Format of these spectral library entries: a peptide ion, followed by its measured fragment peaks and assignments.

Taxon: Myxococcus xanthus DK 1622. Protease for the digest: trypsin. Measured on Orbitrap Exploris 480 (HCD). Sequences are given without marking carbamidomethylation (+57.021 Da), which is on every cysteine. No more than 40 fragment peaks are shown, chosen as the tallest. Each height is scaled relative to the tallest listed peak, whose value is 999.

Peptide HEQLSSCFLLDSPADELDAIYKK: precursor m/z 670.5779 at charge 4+
298.145   274 b5++, 332.657   135 b6-H2O++, 367.168   254 a3, 395.167   141 b3, 412.671   128 b7-H2O++,
438.273   242 y3, 448.285   146, 449.707   212, 508.252   263 b4, 572.341   360,
595.283   249 b5, 622.393   161 y5, 631.835   999 y11++, 664.301   204 b6-H2O, 666.344   123 y12-H2O++,
675.352   777 y12++, 682.313   140 b6, 685.422   135, 723.860   122 y13-H2O++, 724.364   124 y13-H2O++ 13C,
732.864   750 y13++, 737.416   150 y6, 751.337   410, 780.402   130 y14-H2O++, 789.407   970 y14++,
824.332   161 b7-H2O, 842.346   550 b7, 845.951   382 y15++, 850.501   133 y7, 895.566   241,
919.488   159 y16++, 919.984   199 y16++ 13C, 979.540   160 y8, 989.416   792 b8, 1078.521   131,
1094.582   242 y9, 1102.505   272 b9, 1165.625   165 y10, 1262.663   329 y11, 1464.733   121 y13
Conf.: 99%